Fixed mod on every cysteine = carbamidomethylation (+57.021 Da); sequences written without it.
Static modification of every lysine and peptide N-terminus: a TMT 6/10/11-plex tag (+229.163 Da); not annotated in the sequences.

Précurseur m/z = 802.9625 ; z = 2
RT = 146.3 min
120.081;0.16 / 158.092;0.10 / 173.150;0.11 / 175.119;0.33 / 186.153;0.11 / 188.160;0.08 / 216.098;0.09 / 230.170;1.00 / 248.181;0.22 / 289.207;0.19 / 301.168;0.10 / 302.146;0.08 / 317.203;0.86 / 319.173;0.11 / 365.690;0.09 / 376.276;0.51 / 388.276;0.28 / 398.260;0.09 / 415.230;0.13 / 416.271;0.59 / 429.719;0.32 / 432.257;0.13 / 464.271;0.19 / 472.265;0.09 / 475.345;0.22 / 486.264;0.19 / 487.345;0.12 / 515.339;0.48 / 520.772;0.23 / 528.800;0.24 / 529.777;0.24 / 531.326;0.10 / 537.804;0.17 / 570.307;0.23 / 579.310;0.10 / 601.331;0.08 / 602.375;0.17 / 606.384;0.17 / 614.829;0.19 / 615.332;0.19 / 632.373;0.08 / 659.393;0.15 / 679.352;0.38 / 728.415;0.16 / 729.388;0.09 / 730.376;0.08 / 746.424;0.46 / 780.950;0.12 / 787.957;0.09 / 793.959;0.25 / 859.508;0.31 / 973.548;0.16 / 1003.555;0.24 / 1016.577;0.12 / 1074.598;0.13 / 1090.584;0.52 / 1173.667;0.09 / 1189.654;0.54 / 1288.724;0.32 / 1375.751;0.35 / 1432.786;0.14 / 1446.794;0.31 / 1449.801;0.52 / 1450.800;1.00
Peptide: SVVSGSINTVLGSR
Reliability: firm
PTMs: only the fixed ones | Elemental formula: C65[13C]4H122N19[15N]O23 | Monoisotopic mass: 1603.9096 Da | Precursor mass error: +0.5 ppm | Share of listed intensity explained: 53% | Cleavages seen: 12 of 13 | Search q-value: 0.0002 | Order taken from the database: G12-S13
Peak assignments:
y1-NH3: 158.09
y1: 175.12
int NT: 216.10
tag ion: 230.17
a1: 289.21
y3-NH3: 302.15
b1: 317.20
y3: 319.17
a2: 388.28
b2-H2O: 398.26
y4-NH3: 415.23
b2: 416.27
y4: 432.26
a3: 487.35
b3: 515.34
y5: 531.33
b4: 602.38
y6: 632.37
b5: 659.39
b6-H2O: 728.42
y7-NH3: 729.39
b6: 746.42
precursor-H2O 2+: 793.96
b7: 859.51
b8: 973.55
y10: 1003.56
b9: 1074.60
y11: 1090.58
b10: 1173.67
y12: 1189.65
y13: 1288.72

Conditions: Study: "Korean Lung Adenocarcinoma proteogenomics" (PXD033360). Organism of origin: Homo sapiens. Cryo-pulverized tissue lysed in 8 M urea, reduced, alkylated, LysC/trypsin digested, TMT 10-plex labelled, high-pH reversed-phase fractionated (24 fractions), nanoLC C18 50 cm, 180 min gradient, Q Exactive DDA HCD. Sample details: material: lung tissue; clinical group: never-smoker lung adenocarcinoma without EGFR or ALK alteration; extract: tryptic peptides, high-pH reversed-phase fraction, global proteome; fraction: 17. Proteolysis: trypsin. Spectra were acquired by HCD fragmentation; the instrument was Q Exactive.